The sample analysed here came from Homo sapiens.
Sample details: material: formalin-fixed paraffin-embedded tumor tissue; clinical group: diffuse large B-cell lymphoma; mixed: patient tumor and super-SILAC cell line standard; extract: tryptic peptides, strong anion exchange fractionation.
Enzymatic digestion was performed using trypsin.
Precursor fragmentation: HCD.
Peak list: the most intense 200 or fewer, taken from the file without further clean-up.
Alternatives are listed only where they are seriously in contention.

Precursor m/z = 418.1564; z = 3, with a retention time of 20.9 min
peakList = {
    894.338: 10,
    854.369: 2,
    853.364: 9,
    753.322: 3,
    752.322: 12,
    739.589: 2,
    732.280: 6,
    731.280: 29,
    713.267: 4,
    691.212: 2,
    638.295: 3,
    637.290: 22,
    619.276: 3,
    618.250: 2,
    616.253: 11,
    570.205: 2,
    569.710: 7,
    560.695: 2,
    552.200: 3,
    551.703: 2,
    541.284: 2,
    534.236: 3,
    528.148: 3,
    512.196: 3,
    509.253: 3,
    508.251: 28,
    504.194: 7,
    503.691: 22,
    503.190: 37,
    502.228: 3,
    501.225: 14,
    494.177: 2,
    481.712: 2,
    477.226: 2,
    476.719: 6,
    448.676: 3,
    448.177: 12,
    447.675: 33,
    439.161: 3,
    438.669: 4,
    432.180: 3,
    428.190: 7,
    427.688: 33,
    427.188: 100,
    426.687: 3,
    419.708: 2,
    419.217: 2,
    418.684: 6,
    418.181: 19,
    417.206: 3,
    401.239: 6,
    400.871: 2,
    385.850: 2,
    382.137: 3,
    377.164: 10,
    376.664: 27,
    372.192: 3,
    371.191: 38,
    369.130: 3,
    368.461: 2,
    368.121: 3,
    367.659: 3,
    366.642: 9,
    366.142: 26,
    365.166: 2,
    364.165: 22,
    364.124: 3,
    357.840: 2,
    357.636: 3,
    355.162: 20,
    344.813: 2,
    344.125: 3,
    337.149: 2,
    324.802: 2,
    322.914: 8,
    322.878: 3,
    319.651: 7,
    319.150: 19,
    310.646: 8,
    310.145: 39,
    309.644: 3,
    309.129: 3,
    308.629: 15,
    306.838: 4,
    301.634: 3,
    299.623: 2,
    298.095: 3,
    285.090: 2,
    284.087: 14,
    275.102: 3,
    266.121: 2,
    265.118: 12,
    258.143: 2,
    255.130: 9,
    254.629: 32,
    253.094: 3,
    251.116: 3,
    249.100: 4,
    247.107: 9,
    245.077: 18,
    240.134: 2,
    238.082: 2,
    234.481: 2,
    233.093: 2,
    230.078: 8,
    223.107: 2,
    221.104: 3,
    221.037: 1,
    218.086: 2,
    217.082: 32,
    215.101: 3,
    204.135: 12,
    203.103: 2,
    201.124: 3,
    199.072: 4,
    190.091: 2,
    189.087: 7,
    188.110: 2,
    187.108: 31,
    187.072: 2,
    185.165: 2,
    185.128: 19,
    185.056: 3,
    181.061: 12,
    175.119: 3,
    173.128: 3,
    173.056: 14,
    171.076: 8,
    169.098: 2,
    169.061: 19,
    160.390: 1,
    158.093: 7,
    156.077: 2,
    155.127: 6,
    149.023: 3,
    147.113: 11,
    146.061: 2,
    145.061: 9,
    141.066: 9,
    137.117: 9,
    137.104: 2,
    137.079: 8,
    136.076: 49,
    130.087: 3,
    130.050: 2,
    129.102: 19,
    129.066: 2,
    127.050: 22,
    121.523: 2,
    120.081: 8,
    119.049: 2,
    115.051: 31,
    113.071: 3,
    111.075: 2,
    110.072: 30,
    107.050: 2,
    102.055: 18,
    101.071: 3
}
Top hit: GGDEYDN[Deamidated]HC[Carbamidomethyl]GK
Assignment confidence: 0.99
Elemental formula: C49H69N15O22S
Theoretical neutral mass: 1251.4462 Da
Mass error: +0.9 ppm
Matched intensity: 37%
Bonds covered: 9 of 10
Protein: Cation-dependent mannose-6-phosphate receptor (M6PR, P20645)
Taxon: Homo sapiens
Neutral mass: 1251.447 Da
Residues whose order the peaks leave open: none
Ion assignments: 102.055 [Imm-E] | 110.072 [Imm-H] | 111.075 [Imm-H iso1] | 115.051 [b2] | 129.102 [y1-H2O] | 130.087 [y1-NH3] | 136.076 [Imm-Y] | 137.079 [Imm-Y iso1] | 147.113 [y1] | 187.108 [y2-NH3] | 188.110 [y2-NH3 iso1] | 204.135 [y2] | 230.078 [b3] | 251.116 [y4^2+] | 308.629 [y5^2+] | 309.129 [y5^2+ iso1] | 364.165 [y3] | 365.166 [y3 iso1] | 366.142 [y6^2+] | 366.642 [y6^2+ iso1] | 368.121 [int DN[Deamidated]H] | 438.669 [y7-H2O^2+] | 439.161 [y7-NH3^2+] | 447.675 [y7^2+] | 448.177 [y7^2+ iso1] | 448.676 [y7^2+ iso2] | 501.225 [y4] | 502.228 [y4 iso1] | 503.190 [y8-H2O^2+] | 503.691 [y8-H2O^2+ iso1] | 504.194 [y8-H2O^2+ iso2] | 512.196 [y8^2+] | 528.148 [int DN[Deamidated]HC[Carbamidomethyl]] | 569.710 [y9^2+] | 616.253 [y5] | 713.267 [y6-H2O] | 731.280 [y6] | 732.280 [y6 iso1] | 894.338 [y7]